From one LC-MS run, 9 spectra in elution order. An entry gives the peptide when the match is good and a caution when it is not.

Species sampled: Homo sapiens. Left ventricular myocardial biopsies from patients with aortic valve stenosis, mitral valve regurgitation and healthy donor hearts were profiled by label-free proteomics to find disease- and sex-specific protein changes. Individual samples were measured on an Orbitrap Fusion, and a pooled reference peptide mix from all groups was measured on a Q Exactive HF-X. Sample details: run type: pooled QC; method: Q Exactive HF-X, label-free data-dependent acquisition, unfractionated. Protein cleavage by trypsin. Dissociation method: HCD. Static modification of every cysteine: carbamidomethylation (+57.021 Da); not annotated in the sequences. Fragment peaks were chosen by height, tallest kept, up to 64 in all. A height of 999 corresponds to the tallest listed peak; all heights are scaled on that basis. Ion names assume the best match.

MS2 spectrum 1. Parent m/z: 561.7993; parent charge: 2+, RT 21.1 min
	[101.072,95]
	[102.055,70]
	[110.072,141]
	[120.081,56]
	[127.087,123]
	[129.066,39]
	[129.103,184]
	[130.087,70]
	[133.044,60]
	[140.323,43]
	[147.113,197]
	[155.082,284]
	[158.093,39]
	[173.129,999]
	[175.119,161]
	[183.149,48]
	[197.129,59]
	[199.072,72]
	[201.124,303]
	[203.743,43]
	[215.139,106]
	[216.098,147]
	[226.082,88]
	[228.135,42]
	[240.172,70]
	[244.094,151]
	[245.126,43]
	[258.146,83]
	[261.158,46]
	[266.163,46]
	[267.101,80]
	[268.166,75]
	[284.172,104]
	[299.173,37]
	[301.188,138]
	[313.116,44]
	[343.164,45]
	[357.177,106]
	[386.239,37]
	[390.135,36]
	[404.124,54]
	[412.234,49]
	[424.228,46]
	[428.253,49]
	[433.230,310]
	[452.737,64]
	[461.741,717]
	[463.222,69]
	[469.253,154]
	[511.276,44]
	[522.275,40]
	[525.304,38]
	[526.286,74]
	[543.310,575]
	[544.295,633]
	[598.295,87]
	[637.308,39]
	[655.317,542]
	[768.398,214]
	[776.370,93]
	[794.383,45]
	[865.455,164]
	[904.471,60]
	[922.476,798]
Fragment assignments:
m/z 147.11: y1
m/z 284.17: y2
m/z 412.23: y4
m/z 469.25: y5
m/z 598.30: y6
m/z 655.32: y7
m/z 865.46: y9
m/z 433.23: y9++
m/z 922.48: y10
m/z 461.74: y10++
m/z 511.28: y11++
m/z 201.12: b2
m/z 258.15: b3
m/z 525.30: b6
m/z 129.10: y1-H2O
m/z 130.09: y1-NH3
m/z 266.16: y2-H2O
m/z 637.31: y7-H2O
m/z 424.23: y9-H2O++
m/z 904.47: y10-H2O
m/z 452.74: y10-H2O++
m/z 173.13: a2
m/z 101.07: GA-CO internal
m/z 127.09: GP-CO internal
m/z 129.07: GA internal
m/z 155.08: GP internal
m/z 226.08: GEG-H2O internal
m/z 244.09: GEG internal
m/z 268.17: GPL internal
m/z 357.18: LGEG internal
m/z 102.06: imm E
m/z 110.07: imm H
Leading candidate: TVGPLGEGGAHK
Assignment confidence: near certain
Monoisotopic mass: 1121.5829 Da
Intensity explained: 65%

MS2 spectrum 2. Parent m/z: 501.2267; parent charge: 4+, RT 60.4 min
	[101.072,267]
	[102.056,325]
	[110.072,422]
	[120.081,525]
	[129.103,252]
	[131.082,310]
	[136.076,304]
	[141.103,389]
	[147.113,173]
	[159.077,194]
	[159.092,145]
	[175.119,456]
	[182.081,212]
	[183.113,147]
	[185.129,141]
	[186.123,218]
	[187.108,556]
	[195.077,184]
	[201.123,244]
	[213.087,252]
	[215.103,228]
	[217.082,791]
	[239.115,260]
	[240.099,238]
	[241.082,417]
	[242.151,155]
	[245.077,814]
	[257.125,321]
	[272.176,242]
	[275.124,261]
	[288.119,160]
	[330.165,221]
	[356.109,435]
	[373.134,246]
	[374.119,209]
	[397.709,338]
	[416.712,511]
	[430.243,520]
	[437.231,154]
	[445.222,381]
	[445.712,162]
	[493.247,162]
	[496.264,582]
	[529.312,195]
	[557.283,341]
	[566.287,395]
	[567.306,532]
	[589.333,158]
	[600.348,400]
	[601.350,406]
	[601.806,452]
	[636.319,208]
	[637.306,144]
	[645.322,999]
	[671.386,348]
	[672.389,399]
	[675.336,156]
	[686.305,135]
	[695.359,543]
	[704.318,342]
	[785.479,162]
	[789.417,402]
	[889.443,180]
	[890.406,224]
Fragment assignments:
m/z 175.12: y1
m/z 496.26: y4
m/z 567.31: y5
m/z 695.36: y6
m/z 416.71: y7++
m/z 889.44: y8
m/z 445.22: y8++
m/z 566.29: y10++
m/z 601.81: y11++
m/z 645.32: y12++
m/z 374.12: b3
m/z 493.25: y9-NH3++
m/z 557.28: y10-H2O++
m/z 636.32: y12-H2O++
m/z 241.08: b2-H2O
m/z 356.11: b3-H2O
m/z 102.06: a1
m/z 288.12: SAE internal
m/z 101.07: imm Q
m/z 110.07: imm H
Leading candidate: EEDEE(-h2o)VSAELGHQAPSHR
Assignment confidence: long shot
Competing matches: EEDE(-h2o)EVSAELGHQAPSHR - long shot; EEDEEVS(-h2o)AELGHQAPSHR - long shot; EED(-h2o)EEVSAELGHQAPSHR - long shot
Source protein: Sarcoplasmic reticulum histidine-rich calcium-binding protein (HRC, P23327)

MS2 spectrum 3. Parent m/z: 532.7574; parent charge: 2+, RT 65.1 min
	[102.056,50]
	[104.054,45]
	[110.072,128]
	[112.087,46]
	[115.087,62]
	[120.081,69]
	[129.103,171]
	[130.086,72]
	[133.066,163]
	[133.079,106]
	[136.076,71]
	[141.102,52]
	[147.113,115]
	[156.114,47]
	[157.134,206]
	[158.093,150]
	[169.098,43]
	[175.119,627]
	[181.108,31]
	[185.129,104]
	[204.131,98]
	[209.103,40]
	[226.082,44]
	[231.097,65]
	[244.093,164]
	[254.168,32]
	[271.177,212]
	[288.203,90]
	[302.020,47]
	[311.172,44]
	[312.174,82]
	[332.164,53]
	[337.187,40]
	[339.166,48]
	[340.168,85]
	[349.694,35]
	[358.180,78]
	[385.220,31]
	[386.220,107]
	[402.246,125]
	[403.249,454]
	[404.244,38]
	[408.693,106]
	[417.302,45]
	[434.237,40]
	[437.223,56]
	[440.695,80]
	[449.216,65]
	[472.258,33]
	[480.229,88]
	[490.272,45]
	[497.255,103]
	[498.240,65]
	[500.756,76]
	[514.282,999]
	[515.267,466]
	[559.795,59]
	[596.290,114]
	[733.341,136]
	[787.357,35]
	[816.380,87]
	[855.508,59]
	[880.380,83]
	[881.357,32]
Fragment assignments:
m/z 147.11: y1
m/z 449.22: y4
m/z 596.29: y5
m/z 733.34: y6
m/z 880.38: y7
m/z 440.70: y7++
m/z 185.13: b2
m/z 332.16: b3
m/z 787.36: b7
m/z 129.10: y1-H2O
m/z 130.09: y1-NH3
m/z 816.38: y7-CH4SO
m/z 408.69: y7-CH4SO++
m/z 157.13: a2
m/z 500.76: parent-CH4SO++
m/z 104.05: imm M
m/z 110.07: imm H
m/z 120.08: imm F
Leading candidate: AIM(ox)HFGNMK
Assignment confidence: very likely
Monoisotopic mass: 1063.4943 Da
Intensity explained: 24%

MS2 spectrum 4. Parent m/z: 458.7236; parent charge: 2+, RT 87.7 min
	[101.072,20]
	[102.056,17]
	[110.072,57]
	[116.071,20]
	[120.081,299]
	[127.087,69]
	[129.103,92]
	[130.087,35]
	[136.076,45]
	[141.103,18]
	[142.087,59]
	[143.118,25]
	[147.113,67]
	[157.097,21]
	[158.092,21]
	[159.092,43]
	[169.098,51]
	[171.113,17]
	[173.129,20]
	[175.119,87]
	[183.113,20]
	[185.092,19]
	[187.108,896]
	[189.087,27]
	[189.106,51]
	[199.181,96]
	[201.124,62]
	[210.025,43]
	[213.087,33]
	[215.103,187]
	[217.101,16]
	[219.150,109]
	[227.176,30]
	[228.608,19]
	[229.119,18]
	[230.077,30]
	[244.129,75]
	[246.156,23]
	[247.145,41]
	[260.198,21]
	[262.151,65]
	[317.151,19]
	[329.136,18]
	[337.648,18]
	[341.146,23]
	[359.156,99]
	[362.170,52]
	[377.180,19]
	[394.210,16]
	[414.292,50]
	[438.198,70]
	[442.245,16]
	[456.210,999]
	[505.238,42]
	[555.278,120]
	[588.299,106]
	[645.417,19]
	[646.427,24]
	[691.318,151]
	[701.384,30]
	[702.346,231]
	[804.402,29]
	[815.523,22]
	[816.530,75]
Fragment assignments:
m/z 147.11: y1
m/z 244.13: y2
m/z 359.16: y3
m/z 456.21: y4
m/z 228.61: y4++
m/z 555.28: y5
m/z 702.35: y6
m/z 215.10: b2
m/z 362.17: b3
m/z 129.10: y1-H2O
m/z 130.09: y1-NH3
m/z 341.15: y3-H2O
m/z 438.20: y4-H2O
m/z 187.11: a2
m/z 185.09: PD-CO internal
m/z 213.09: PD internal
m/z 219.15: VF-CO internal
m/z 247.15: VF internal
m/z 120.08: imm F
Leading candidate: DVFVPDD(-h2o)K
Assignment confidence: likely
Competing matches: DVFVPD(-h2o)DK - long shot
Source protein: Myosin-7 (MYH7, P12883)

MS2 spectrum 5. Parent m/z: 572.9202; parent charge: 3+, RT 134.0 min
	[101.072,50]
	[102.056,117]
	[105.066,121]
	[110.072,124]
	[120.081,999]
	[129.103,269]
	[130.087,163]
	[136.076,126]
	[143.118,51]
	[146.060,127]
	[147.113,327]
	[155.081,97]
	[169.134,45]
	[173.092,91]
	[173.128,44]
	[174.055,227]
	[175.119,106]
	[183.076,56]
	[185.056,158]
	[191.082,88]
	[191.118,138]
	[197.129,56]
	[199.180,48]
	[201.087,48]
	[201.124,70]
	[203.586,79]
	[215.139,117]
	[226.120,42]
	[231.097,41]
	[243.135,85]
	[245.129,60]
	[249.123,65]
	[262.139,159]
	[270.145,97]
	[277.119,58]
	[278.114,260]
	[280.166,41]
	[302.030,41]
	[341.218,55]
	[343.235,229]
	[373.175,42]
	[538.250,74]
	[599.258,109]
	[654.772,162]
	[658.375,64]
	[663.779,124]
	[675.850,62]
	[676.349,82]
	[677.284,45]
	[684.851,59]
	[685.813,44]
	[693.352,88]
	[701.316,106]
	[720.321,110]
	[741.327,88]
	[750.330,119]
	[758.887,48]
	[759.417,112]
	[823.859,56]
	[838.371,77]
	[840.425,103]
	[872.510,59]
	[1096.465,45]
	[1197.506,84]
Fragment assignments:
m/z 147.11: y1
m/z 262.14: y2
m/z 538.25: y4
m/z 701.32: y5
m/z 838.37: y6
m/z 1096.47: y8
m/z 1197.51: y9
m/z 599.26: y9++
m/z 720.32: y11++
m/z 278.11: b2
m/z 750.33: b6
m/z 663.78: b10++
m/z 129.10: y1-H2O
m/z 130.09: y1-NH3
m/z 373.18: y3-H2O
m/z 654.77: b10-H2O++
m/z 215.14: IE-CO internal
m/z 231.10: ET internal
m/z 243.14: IE internal
m/z 249.12: FE-CO internal
m/z 277.12: FE internal
m/z 102.06: imm E
m/z 110.07: imm H
m/z 120.08: imm F
m/z 136.08: imm Y
Leading candidate: SW(kyn)IETEEHYFEDK
Assignment confidence: very likely
Monoisotopic mass: 1715.7315 Da
Intensity explained: 56%
Source protein: Ryanodine receptor 2 (RYR2, Q92736)

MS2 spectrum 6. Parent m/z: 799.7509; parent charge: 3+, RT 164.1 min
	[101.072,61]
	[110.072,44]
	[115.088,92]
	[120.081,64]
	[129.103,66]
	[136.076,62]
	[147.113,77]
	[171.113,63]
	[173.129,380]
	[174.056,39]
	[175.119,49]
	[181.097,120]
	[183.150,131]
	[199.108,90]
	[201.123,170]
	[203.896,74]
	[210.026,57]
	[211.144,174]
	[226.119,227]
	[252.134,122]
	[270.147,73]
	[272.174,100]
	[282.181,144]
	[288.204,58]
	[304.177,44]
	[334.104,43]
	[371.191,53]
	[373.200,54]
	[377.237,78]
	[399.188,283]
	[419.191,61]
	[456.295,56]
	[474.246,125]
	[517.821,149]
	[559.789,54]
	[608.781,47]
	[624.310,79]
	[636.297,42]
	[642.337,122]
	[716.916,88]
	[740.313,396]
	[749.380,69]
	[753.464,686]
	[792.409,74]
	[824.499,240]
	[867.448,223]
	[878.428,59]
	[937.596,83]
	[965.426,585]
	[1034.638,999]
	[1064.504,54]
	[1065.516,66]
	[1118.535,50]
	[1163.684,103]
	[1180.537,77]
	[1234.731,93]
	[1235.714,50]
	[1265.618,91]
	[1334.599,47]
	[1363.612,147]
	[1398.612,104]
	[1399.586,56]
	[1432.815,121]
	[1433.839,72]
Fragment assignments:
m/z 175.12: y1
m/z 272.17: y2
m/z 456.30: y4
m/z 753.46: y7
m/z 377.24: y7++
m/z 824.50: y8
m/z 937.60: y9
m/z 1034.64: y10
m/z 517.82: y10++
m/z 1163.68: y11
m/z 1234.73: y12
m/z 1432.82: y14
m/z 716.92: y14++
m/z 304.18: b2
m/z 740.31: b6
m/z 419.19: b7++
m/z 965.43: b8
m/z 1363.61: b12
m/z 373.20: b3-H3PO4
m/z 474.25: b4-H3PO4
m/z 642.34: b6-H3PO4
m/z 867.45: b8-H3PO4
m/z 608.78: b11-H2O++
m/z 1265.62: b12-H3PO4
m/z 171.11: TP-CO internal
m/z 173.13: TV-CO internal
m/z 181.10: TP-H2O internal
m/z 183.15: PL-CO internal
m/z 199.11: TP internal
m/z 201.12: TV internal
m/z 211.14: PL internal
m/z 226.12: PQ internal
m/z 252.13: TPA-H2O internal
m/z 270.15: TPA internal
m/z 282.18: PLA internal
m/z 399.19: PTAE internal
m/z 101.07: imm Q
m/z 120.08: imm F
Leading candidate: RFS(ph)TPAPQPTAEPLAPTVLAPR
Assignment confidence: toss-up
Competing matches: RFST(ph)PAPQPTAEPLAPTVLAPR - toss-up
Source protein: Synaptopodin 2-like protein (SYNPO2L, Q9H987)

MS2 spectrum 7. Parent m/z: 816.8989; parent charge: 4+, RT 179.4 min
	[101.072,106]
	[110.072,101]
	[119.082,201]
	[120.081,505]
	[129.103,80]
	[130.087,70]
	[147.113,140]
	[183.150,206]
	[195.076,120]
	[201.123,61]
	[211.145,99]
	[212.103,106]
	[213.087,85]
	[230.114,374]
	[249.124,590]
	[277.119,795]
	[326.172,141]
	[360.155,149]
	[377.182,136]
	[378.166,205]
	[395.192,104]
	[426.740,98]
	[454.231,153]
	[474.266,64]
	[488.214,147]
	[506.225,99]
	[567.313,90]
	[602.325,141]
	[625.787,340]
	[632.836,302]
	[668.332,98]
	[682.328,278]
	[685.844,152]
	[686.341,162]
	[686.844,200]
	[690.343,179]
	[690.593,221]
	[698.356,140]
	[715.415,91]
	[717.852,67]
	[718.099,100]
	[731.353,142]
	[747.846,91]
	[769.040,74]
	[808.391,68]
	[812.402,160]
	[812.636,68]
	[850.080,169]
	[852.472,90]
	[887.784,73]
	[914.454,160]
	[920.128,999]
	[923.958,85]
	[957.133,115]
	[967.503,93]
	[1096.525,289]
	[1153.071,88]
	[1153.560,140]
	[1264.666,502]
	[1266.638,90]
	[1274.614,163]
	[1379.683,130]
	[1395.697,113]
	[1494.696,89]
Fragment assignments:
m/z 147.11: y1
m/z 474.27: y5
m/z 602.33: y6
m/z 715.42: y7
m/z 852.47: y8
m/z 426.74: y8++
m/z 967.50: y9
m/z 1264.67: y12
m/z 632.84: y12++
m/z 1395.70: y13
m/z 698.36: y13++
m/z 923.96: y17++
m/z 1096.53: y20++
m/z 731.35: y20+++
m/z 1153.07: y21++
m/z 769.04: y21+++
m/z 1274.61: y23++
m/z 850.08: y23+++
m/z 887.78: y24+++
m/z 1379.68: y25++
m/z 920.13: y25+++
m/z 277.12: b2
m/z 378.17: b3
m/z 506.23: b4
m/z 129.10: y1-H2O
m/z 130.09: y1-NH3
m/z 360.16: b3-H2O
m/z 488.21: b4-H2O
m/z 249.12: a2
m/z 812.40: parent-NH3++++
m/z 183.15: PL-CO internal
m/z 201.12: IS internal
m/z 211.15: PL internal
m/z 212.10: TQ-H2O internal
m/z 230.11: TQ internal
m/z 326.17: PLD internal
m/z 454.23: QPLD internal
m/z 567.31: PLDQI internal
m/z 101.07: imm Q
m/z 110.07: imm H
m/z 120.08: imm F
Leading candidate: FETQPLDQISEESHNIMPSIDHIQGGNVK picked at isotope +1
Assignment confidence: near certain
Monoisotopic mass: 3262.5565 Da
Intensity explained: 72%
Source protein: Xin actin-binding repeat-containing protein 2 (XIRP2, A4UGR9)

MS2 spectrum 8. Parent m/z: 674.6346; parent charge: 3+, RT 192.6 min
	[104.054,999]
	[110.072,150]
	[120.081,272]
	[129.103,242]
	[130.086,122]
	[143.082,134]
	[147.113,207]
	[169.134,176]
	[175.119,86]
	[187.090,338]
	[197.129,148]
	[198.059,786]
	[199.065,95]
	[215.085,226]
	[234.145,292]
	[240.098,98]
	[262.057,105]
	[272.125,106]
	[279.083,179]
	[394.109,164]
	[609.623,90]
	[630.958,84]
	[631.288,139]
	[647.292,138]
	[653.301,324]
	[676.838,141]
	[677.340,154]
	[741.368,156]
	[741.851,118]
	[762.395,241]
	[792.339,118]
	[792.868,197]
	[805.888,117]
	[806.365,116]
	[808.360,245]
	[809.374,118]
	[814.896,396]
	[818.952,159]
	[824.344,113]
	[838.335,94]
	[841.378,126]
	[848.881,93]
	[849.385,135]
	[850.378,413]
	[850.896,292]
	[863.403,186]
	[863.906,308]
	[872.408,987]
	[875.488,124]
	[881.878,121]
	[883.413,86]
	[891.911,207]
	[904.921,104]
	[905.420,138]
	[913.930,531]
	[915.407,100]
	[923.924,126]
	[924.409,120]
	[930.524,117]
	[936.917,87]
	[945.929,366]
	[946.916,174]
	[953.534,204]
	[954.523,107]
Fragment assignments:
m/z 147.11: y1
m/z 234.15: y2
m/z 953.53: y8
m/z 741.37: y12++
m/z 814.90: y13++
m/z 872.41: y14++
m/z 945.93: y15++
m/z 630.96: y15+++
m/z 279.08: b2
m/z 394.11: b3
m/z 838.34: b13++
m/z 129.10: y1-H2O
m/z 130.09: y1-NH3
m/z 805.89: y13-H2O++
m/z 863.40: y14-H2O++
m/z 913.93: y15-CH4SO++
m/z 936.92: y15-H2O++
m/z 215.09: b2-CH4SO
m/z 653.30: parent-CH4SO+++
m/z 104.05: imm M
m/z 110.07: imm H
m/z 120.08: imm F
m/z 631.29: y15+++ isotope
m/z 863.91: y14-H2O++ isotope
Leading candidate: MM(ox)DFETFLPMLQHISK + a calcium ion in place of two protons (+37.947 Da) (site open)
Assignment confidence: very likely
Source protein: Myosin light chain 3 (MYL3, P08590)

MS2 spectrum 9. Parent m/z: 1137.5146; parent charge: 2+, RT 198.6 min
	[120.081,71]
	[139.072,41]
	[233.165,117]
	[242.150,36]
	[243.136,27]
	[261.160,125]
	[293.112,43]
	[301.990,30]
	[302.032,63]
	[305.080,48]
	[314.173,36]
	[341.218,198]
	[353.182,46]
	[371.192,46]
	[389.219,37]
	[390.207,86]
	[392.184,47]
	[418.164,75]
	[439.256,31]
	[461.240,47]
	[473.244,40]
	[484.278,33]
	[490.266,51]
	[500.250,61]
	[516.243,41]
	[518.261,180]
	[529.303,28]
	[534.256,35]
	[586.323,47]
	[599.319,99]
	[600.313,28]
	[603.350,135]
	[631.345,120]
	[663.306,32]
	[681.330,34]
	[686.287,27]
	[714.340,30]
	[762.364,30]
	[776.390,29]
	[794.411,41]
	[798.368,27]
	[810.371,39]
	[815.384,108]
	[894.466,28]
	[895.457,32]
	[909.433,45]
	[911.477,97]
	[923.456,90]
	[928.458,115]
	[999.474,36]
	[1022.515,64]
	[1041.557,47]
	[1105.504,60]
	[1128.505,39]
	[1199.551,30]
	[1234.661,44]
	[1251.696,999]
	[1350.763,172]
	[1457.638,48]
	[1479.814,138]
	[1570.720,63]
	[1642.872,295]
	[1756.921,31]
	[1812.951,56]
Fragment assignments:
m/z 999.47: y9
m/z 1128.51: y10
m/z 1199.55: y11
m/z 1457.64: y13
m/z 1570.72: y14
m/z 305.08: b2
m/z 418.16: b3
m/z 686.29: b6-H2O
m/z 1105.50: parent-CH4SO++
Leading candidate: (fo)-M(ox)ELQSALEEAEASLEHEEGK
Assignment confidence: toss-up